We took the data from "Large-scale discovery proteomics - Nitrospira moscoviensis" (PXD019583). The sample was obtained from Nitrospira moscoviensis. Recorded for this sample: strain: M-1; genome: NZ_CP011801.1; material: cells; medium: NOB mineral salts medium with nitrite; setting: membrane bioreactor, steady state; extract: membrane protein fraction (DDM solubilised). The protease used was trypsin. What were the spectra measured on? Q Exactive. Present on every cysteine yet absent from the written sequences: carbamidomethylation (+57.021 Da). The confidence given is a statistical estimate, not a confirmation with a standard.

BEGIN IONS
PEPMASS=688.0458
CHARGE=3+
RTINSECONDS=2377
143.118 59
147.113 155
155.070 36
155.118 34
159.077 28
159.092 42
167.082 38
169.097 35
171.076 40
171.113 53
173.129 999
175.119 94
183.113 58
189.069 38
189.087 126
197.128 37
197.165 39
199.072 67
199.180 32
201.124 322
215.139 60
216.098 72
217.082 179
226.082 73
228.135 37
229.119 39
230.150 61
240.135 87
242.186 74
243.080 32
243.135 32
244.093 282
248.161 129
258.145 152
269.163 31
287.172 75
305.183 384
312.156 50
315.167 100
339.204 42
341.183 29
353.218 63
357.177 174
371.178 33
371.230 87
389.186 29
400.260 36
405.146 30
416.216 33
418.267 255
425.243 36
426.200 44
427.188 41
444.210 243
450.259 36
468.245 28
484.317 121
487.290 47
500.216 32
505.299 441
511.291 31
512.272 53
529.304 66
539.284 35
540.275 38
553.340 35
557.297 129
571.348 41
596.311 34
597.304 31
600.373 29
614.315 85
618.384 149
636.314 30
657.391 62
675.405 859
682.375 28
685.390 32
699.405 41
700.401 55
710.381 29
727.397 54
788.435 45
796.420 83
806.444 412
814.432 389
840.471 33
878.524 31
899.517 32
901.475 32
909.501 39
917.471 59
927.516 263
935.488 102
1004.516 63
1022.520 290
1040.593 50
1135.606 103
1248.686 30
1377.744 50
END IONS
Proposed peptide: SLNEIKEILSEMGLSLGTK, firm
Mods: none
Molecular formula: C89H156N22O31S
Theoretical neutral mass: 2061.1028 Da
Explained intensity: 85%
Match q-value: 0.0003
Protein: DNA-directed RNA polymerase subunit alpha (rpoA, A0A0K2G9L2)
Location: 301-319
Species: Nitrospira moscoviensis
Ions assigned: 173.129 (a2+) | 675.405 (y7+) | 505.299 (y5+) | 806.444 (y8+) | 814.432 (b7+) | 305.183 (y3+) | 201.124 (b2+) | 1022.520 (y10+) | 244.093 (int NE) | 927.516 (b8+) | 418.267 (y4+) | 444.210 (b4+) | 217.082 (int SE) | 357.177 (int LNE) | 147.113 (y1+) | 258.145 (int KE) | 618.384 (y6+) | 557.297 (b5+) | 248.161 (y2+) | 189.087 (int SE-CO) | 484.317 (int IKEI) | 1135.606 (y11+) | 935.488 (y9+) | 315.167 (b3+) | 240.135 (int KE-H2O) | 371.230 (int EIK) | 796.420 (b7-H2O+) | 287.172 (a3+) | 242.186 (int IK) | 226.082 (int NE-H2O) | 216.098 (int NE-CO) | 199.072 (int SE-H2O) | 353.218 (int EIK-H2O) | 1004.516 (y10-H2O+) | 657.391 (y7-H2O+) | 230.150 (y2-H2O+) | 215.139 (int EI-CO) | 143.118 (int GL-CO) | 917.471 (y9-H2O+) | 183.113 (b2-H2O+) | 171.113 (int GL) | 1377.744 (y13+) | 1040.593 (b9+) | 487.290 (y5-H2O+) | 788.435 (y8-H2O+) | 426.200 (b4-H2O+) | 427.188 (b4-NH3+) | 909.501 (b8-H2O+) | 189.069 (int MG) | 228.135 (int LN) | 400.260 (y4-H2O+) | 539.284 (b5-H2O+) | 416.216 (a4+) | 685.390 (b6+) | 899.517 (a8+) | 243.135 (int EI) | 405.146 (int SEMG) | 1248.686 (y12+) | 389.186 (int MGLS) | 600.373 (y6-H2O+) | 468.245 (y9++) | 159.077 (int GT)